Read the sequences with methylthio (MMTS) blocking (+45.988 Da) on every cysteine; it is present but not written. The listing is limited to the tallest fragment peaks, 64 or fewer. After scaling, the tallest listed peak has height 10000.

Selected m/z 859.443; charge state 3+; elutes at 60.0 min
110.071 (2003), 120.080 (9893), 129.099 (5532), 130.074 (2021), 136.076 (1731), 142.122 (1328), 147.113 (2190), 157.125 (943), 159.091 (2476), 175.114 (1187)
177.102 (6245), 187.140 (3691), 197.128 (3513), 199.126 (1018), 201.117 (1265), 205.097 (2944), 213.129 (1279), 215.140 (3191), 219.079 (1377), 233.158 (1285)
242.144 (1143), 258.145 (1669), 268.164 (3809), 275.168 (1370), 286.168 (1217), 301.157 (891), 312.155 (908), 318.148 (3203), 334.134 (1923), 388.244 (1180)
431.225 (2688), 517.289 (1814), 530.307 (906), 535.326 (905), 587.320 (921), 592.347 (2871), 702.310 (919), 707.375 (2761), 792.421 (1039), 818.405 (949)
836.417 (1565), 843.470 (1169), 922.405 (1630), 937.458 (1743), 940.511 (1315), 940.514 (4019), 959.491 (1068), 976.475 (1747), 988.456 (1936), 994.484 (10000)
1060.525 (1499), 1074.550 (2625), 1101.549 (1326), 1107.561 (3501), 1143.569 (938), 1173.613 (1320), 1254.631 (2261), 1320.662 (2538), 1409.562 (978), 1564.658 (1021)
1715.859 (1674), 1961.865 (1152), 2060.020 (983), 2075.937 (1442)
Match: ITALDGKPYDVM[Oxidation]FIGTEN[Deamidated]GFLQK isolated at M+2 (prob. 0.90)
PTMs: oxidation on M12 and deamidation on N18
Molecular formula: C117H180N26O37S
Theoretical neutral mass: 2573.2723 Da
Explained intensity: 52%
Precursor neutral mass: 2575.307 Da (M+2 peak)
Stretches of unproven order: I1-T2, A3-D10, F20-L21
Matched peaks:
immonium F	120.080
immonium Y	136.076
y1	147.113
int. GF-CO	177.102
b2-H2O	197.128
int. GF	205.097
b2	215.140
y2-NH3	258.145
y4²⁺	268.164
y2	275.168
y4	535.326
b11²⁺	587.320
y5	592.347
y6	707.375
y7-H2O	818.405
y7	836.417
y8	937.458
y9-H2O	976.475
y9	994.484
b10	1074.550
y10	1107.561
b11	1173.613
y11	1254.631
b12	1320.662

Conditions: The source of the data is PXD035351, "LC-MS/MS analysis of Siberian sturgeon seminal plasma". Taxonomy: Acipenser baerii. Conditions of this sample: material: seminal plasma; treatment: LH-RH injection. Digestion protease: trypsin. The peptides were measured on Orbitrap Exploris 480.